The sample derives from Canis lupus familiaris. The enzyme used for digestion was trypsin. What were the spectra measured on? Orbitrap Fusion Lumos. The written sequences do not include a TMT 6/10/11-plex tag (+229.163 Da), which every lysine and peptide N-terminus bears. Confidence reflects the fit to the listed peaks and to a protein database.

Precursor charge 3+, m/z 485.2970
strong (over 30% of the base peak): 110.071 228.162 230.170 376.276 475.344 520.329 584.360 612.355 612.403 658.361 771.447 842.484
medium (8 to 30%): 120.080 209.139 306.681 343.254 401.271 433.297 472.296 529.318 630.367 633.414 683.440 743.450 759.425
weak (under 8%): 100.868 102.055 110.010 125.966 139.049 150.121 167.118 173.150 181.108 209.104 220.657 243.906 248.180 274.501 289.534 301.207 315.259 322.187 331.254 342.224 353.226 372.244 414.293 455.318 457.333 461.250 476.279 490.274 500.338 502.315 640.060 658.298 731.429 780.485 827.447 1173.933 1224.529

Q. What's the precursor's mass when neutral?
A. 1452.869 Da = 3 × (m/z − 1.00728).

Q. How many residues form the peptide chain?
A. 9 residues long.

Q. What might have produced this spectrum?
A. LQ[Deamidated]GEIAHVK, firm, 99%

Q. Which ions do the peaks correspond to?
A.
  376.276 y1
  475.344 y2
  612.403 y3
  683.440 y4
  342.224 y4^2
  343.254 b1
  472.296 b2
  529.318 b3
  658.361 b4
  771.447 b5
  842.484 b6
  490.274 b7^2
  457.333 y2-H2O
  315.259 a1
  630.367 a4
  743.450 a5
  181.108 AH-CO internal
  209.104 AH internal
  322.187 IAH internal
  102.055 immonium E
  110.071 immonium H
  230.170 cleaved tag

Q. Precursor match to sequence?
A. Theoretical m/z = 485.2975, thus error = -1.0 ppm.

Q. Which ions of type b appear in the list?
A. b1, b2, b3, b4, b5, b6 and b7.